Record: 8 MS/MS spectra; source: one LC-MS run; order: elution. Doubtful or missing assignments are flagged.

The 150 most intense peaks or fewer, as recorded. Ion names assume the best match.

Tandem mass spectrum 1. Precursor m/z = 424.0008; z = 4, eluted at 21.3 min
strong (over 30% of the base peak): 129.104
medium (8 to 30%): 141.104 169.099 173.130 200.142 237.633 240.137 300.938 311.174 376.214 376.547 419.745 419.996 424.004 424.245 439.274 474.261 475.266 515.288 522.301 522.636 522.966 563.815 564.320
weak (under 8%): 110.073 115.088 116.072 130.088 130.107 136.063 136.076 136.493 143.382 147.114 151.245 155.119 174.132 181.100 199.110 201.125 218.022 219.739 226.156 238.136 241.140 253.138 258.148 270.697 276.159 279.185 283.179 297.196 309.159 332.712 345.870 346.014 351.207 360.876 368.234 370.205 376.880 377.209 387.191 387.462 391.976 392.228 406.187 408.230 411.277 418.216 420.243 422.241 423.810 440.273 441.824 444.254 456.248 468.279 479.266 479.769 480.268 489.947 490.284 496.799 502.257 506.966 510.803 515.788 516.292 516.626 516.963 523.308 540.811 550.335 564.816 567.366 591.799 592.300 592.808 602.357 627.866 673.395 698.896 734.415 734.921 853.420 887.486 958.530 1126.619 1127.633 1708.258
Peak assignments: 129.104: y1-H2O, 474.261: y4, 522.301: y16+++, 563.815: y11++, 522.636: y16+++ isotope, 376.214: y11+++, 169.099: int. PA, 439.274: b5, 240.137: int. PAA, 376.547: y11+++ isotope, 564.320: y11++ isotope, 419.996: parent-NH3++++ isotope, 311.174: int. PAAA, 141.104: int. PA-CO, 515.288: y10++, 424.004: parent++++, 200.142: int. AK, 419.745: parent-NH3++++, 237.633: y4++, 522.966: y16+++ 2nd isotope, 475.266: y4 isotope, 147.114: y1, 130.088: y1-NH3, 130.107: y1-H2O isotope, 734.415: y15++, 368.234: b4, 456.248: y4-H2O, 567.366: b6, 420.243: parent-NH3++++ 2nd isotope, 1126.619: y11, 887.486: y8, 958.530: y9, 479.769: y9++, 276.159: y2, 734.921: y15++ isotope, 698.896: y14++, 376.880: y11+++ 2nd isotope, 422.241: b5-NH3, 673.395: y6, 490.284: y15+++ isotope, 489.947: y15+++, 391.976: y16++++, 444.254: y8++, 377.209: y3, 602.357: y5, 351.207: b4-NH3, 515.788: y10++ isotope, 258.148: y2-H2O, 297.196: b3, 550.335: b6-NH3, 392.228: y16++++ isotope, 411.277: a5, 238.136: y4++ isotope, 226.156: b2, 279.185: b3-H2O, 440.273: b5 isotope, 480.268: y9++ isotope, 627.866: y12++, 510.803: b11++, 332.712: b7++, 199.110: int. PT, 241.140: int. PAA isotope, 181.100: int. PT-H2O
Possible peptides: {"KPAAAKPAAS(fo)VAKPTEK": 0.90}
Monoisotopic mass: 1691.9570 Da
Error: +10.1 ppm
Stretches of unproven order: S10-V11

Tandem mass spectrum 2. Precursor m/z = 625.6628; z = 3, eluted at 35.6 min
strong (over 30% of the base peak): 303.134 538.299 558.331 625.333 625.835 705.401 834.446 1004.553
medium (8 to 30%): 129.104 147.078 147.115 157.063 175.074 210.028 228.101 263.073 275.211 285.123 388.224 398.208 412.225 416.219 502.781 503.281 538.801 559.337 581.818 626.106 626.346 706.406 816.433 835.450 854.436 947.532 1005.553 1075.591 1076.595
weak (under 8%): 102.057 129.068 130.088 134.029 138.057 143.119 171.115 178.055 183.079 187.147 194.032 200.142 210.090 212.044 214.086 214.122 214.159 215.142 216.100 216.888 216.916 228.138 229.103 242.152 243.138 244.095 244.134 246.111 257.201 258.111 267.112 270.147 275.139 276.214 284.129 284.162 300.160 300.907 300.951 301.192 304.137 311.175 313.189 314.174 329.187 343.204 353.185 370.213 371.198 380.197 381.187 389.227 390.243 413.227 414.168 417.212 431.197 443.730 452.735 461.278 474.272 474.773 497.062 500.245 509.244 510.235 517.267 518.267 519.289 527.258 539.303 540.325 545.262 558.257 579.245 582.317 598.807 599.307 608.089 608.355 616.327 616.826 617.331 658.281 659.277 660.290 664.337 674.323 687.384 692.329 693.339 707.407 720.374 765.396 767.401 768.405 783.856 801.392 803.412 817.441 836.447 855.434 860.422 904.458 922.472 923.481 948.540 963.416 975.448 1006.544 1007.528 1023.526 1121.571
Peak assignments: nothing assigned
Possible peptides: no peptide assigned

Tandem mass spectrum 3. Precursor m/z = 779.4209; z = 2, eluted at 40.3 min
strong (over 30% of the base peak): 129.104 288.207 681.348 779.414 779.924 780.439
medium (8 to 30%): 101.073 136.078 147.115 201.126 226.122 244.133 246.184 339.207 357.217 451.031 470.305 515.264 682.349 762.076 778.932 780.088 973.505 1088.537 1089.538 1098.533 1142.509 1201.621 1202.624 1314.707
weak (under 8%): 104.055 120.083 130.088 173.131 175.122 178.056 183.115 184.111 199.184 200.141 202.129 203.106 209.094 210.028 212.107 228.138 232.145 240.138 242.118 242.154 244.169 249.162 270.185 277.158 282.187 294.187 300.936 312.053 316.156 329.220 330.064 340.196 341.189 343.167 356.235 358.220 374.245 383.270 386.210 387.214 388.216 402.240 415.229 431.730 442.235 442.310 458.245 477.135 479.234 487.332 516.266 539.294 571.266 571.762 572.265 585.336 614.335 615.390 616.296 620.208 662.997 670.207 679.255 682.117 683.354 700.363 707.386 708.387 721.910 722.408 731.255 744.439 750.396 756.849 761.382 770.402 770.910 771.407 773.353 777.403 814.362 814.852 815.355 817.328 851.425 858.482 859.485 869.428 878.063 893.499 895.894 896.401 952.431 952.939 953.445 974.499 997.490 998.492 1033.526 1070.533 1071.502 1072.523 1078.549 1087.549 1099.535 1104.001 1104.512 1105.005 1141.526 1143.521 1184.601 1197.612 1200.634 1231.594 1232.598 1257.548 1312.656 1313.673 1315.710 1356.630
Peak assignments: 129.104: y1-H2O, 1201.621: y10, 1088.537: y9, 357.217: b3, 244.133: b2, 226.122: b2-H2O, 339.207: b3-H2O, 147.115: y1, 1314.707: y11, 101.073: Q immonium, 1202.624: y10 isotope, 470.305: b4, 246.184: y2, 973.505: y8, 1089.538: y9 isotope, 374.245: y3, 858.482: y7, 130.088: y1-NH3, 487.332: y4, 1315.710: y11 isotope, 1071.502: b9, 329.220: a3, 585.336: b5, 722.408: y12++ isotope, 1312.656: b11, 721.910: y12++, 1184.601: b10, 442.310: a4, 615.390: y5, 700.363: b6, 356.235: y3-H2O, 744.439: y6, 358.220: b3 isotope, 859.485: y7 isotope, 1070.533: y9-H2O, 340.196: b3-NH3
Possible peptides: {"DKLLN(deam)DNEQLQVK": 0.99}
Monoisotopic mass: 1556.8046 Da
Error: +14.5 ppm
Stretches of unproven order: none

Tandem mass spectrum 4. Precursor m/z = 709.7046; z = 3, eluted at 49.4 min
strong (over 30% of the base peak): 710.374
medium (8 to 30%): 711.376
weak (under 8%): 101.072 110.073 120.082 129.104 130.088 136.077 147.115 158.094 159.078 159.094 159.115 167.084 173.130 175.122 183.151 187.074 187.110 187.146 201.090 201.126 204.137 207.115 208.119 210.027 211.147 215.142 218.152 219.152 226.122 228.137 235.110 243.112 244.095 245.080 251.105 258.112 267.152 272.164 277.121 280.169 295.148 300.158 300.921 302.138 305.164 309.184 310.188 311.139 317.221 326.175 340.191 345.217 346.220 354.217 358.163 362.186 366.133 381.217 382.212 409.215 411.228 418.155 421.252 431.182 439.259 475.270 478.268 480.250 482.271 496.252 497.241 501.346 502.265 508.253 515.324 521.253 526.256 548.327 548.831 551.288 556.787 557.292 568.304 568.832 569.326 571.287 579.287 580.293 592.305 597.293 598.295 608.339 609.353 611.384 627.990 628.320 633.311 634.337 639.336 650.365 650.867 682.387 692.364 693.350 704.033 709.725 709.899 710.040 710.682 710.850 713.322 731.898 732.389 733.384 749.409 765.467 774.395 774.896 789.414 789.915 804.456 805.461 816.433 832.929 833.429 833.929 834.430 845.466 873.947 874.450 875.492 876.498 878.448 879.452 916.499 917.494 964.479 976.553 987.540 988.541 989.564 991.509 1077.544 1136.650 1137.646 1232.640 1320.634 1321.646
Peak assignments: 136.077: Y immonium, 147.115: y1, 129.104: y1-H2O, 633.311: y5, 987.540: y9, 988.541: y9 isotope, 916.499: y8, 382.212: b4, 110.073: H immonium, 496.252: y4, 130.088: y1-NH3, 497.241: b5, 704.033: parent-NH3+++, 201.126: y2-NH3, 845.466: y7, 354.217: a4, 218.152: y2, 917.494: y8 isotope, 873.947: b17++, 381.217: y3, 713.322: b7, 874.450: b17++ isotope, 226.122: b2, 521.253: b10++, 816.433: b16++
Possible peptides: {"KN(-nh3)GVDTDKAEVAALVHDYAK": 0.60}

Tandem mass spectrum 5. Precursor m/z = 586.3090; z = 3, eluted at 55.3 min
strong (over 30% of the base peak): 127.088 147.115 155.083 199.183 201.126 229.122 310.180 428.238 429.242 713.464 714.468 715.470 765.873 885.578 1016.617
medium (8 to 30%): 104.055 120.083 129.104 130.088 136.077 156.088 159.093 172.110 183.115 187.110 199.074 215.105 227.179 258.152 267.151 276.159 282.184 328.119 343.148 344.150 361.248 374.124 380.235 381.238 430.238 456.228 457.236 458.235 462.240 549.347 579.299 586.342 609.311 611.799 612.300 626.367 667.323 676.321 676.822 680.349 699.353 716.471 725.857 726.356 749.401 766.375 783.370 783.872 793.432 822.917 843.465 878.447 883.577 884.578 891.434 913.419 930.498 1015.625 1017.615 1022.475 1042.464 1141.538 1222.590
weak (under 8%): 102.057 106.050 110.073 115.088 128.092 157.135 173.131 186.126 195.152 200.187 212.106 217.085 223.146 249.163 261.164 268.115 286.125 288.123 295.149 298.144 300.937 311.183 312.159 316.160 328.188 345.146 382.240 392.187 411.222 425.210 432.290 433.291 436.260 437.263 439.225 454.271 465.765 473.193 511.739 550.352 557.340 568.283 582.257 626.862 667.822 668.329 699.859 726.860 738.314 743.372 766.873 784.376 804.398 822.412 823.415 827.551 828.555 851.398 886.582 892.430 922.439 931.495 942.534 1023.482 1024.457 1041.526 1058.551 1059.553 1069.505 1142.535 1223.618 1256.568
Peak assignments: 199.183: a2, 765.873: y12++, 147.115: y1, 766.375: y12++ isotope, 129.104: y1-H2O, 120.083: F immonium, 930.498: y7, 457.236: y7-NH3++, 130.088: y1-NH3, 227.179: b2, 276.159: y2, 680.349: y5, 462.240: y3, 822.917: y13++ isotope, 374.124: int. DT(fo)E, 159.093: W immonium, 699.353: b6, 793.432: y6, 258.152: y2-H2O, 609.311: y4, 822.412: y13++, 766.873: y12++ 2nd isotope, 1058.551: y8, 200.187: a2 isotope, 473.193: int. DT(fo)EV, 102.057: E immonium, 931.495: y7 isotope, 110.073: H immonium, 1041.526: y8-NH3, 1059.553: y8 isotope, 823.415: y13++ 2nd isotope
Possible peptides: {"LIDT(fo)EVQHLAFWEK": 0.85}
Monoisotopic mass: 1755.8832 Da
Error: +12.5 ppm
Stretches of unproven order: D3-V6

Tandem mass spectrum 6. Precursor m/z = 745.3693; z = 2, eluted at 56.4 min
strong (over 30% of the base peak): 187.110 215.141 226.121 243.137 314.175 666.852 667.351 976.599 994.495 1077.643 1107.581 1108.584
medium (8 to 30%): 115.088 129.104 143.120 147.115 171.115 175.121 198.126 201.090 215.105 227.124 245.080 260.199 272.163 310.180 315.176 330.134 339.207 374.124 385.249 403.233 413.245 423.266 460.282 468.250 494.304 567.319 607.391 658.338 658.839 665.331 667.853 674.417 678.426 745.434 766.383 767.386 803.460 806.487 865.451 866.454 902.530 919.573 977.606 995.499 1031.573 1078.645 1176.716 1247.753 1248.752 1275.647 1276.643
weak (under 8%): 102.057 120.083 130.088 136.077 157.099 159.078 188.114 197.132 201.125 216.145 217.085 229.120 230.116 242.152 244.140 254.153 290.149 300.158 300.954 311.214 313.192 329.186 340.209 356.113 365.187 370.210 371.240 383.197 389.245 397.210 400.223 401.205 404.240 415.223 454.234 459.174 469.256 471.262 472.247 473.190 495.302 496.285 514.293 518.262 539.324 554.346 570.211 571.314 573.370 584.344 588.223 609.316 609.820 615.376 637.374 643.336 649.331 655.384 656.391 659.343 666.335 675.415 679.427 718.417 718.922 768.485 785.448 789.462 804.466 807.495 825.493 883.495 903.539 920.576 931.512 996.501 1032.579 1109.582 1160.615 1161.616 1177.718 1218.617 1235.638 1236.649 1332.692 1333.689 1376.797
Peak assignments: 187.110: a2, 803.460: y7, 215.105: b2, 902.530: y8, 1275.647: y11, 129.104: y1-H2O, 330.134: b3, 1031.573: y9, 147.115: y1, 460.282: y4, 674.417: y6, 260.199: y2, 1276.643: y11 isotope, 1160.615: y10, 903.539: y8 isotope, 588.223: b5, 459.174: b4, 573.370: y5, 804.466: y7 isotope, 389.245: y3, 1032.579: y9 isotope, 130.088: y1-NH3, 102.057: E immonium, 188.114: a2 isotope, 1161.616: y10 isotope, 570.211: b5-H2O, 785.448: y7-H2O, 675.415: y6 isotope
Possible peptides: {"DVDEEVETLAELK": 0.90}
Monoisotopic mass: 1488.7195 Da
Error: +3.0 ppm
Stretches of unproven order: D1-V2

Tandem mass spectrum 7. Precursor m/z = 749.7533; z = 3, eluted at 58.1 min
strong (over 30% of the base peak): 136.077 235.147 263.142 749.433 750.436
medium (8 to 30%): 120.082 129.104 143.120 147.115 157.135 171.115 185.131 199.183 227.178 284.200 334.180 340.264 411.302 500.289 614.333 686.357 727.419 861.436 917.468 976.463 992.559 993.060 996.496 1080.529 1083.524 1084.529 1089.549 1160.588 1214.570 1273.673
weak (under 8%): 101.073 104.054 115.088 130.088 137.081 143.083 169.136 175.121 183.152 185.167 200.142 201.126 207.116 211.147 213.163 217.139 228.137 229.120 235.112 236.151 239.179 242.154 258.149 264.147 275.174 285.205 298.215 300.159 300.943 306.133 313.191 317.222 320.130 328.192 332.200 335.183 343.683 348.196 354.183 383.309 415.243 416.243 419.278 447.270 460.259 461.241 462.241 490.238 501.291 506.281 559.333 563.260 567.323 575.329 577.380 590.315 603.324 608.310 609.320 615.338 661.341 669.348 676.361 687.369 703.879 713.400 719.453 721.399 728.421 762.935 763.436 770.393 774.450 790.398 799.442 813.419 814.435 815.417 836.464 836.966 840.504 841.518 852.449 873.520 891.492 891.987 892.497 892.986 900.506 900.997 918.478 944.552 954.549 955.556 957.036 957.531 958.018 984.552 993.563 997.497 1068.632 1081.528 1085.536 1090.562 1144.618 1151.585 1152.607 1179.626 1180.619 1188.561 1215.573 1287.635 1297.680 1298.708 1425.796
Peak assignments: 235.147: a2, 136.077: Y immonium, 263.142: b2, 334.180: b3, 727.419: y7-H2O, 284.200: int. VAI, 120.082: F immonium, 993.060: y18++, 686.357: b12-H2O++, 129.104: y1-H2O, 147.115: y1, 332.200: y3, 840.504: y8-H2O, 728.421: y7-H2O isotope, 993.563: y18++ isotope, 313.191: int. AIQ, 891.987: y16-H2O++, 236.151: a2 isotope, 460.259: int. AIQF, 264.147: b2 isotope, 335.183: b3 isotope, 575.329: b5, 1068.632: y10, 275.174: y2, 447.270: b4, 1179.626: b10, 984.552: y18-NH3++, 1180.619: b10 isotope, 590.315: b10++, 1298.708: y12, 763.436: y14++, 258.149: y2-NH3, 101.073: Q immonium, 285.205: int. VAI isotope, 137.081: Y immonium isotope, 799.442: b14-H2O++, 130.088: y1-NH3
Possible peptides: {"YVAIQFVKDDLN(-nh3)LIGRSGQK": 0.30}

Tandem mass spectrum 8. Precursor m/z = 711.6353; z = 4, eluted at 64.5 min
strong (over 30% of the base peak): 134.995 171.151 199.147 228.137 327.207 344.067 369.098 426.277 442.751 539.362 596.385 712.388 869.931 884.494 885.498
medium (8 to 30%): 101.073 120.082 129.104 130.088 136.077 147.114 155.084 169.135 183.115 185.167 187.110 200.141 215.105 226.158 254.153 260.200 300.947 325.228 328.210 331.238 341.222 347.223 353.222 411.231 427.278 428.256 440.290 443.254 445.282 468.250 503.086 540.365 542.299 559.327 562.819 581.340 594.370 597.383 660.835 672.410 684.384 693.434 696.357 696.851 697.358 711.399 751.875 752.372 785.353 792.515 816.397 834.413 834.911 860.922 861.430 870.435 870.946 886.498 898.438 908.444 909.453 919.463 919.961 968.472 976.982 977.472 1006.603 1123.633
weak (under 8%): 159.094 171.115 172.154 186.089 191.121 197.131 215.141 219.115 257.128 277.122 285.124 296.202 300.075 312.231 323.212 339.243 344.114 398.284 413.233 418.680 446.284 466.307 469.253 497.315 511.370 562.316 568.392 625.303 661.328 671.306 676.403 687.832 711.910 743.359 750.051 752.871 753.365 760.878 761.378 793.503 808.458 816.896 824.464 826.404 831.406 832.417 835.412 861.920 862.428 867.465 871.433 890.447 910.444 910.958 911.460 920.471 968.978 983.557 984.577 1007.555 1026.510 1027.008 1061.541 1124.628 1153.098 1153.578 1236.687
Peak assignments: nothing assigned
Possible peptides: no reliable match

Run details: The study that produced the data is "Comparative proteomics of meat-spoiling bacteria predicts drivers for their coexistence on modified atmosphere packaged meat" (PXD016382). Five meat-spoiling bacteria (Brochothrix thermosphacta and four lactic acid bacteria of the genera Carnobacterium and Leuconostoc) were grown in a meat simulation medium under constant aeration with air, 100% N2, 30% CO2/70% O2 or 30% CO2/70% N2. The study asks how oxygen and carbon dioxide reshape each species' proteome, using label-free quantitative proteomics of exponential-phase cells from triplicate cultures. The sample was digested using trypsin. The instrument in this experiment was Q Exactive HF-X; ions were fragmented by HCD.